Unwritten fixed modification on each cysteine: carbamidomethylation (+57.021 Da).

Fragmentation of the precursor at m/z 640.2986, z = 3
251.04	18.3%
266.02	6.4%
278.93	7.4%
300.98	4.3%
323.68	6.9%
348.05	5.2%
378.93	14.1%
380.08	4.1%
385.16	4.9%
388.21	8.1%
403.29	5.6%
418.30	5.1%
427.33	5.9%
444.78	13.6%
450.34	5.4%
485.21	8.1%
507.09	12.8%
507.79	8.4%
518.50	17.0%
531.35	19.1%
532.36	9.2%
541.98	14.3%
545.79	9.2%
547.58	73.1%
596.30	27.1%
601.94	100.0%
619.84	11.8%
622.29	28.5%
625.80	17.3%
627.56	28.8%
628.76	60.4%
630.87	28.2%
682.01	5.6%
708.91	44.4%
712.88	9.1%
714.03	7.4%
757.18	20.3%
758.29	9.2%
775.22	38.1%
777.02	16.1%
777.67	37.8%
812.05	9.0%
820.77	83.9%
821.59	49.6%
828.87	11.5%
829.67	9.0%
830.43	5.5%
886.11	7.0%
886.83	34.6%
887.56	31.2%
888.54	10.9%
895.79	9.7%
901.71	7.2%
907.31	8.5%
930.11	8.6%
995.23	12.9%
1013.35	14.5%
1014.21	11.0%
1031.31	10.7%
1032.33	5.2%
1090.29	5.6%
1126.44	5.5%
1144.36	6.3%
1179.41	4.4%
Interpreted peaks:
ion	m/z
b4	485.21
b9 2+	507.09
y13-H2O 2+	708.91
b16 2+	886.83
b9	1013.35
b9 isotope	1014.21
y10	1090.29
Possible peptides:
1. SQIRSRTPSASNDDQQE: 55%
2. (+42.01)-M(+15.99)SELADSGPSGASAPSQLR: 5%

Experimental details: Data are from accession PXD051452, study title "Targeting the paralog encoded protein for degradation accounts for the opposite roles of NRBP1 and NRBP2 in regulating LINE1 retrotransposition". Species of origin: Homo sapiens. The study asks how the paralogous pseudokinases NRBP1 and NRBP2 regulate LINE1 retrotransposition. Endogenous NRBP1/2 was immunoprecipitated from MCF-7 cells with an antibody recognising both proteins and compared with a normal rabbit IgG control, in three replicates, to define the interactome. Sample details: strain: MCF-7; material: cells; extract: immunoprecipitate, in-gel trypsin digest. enzyme=trypsin. Low-resolution MS/MS; allow 0.5 m/z on fragment masses.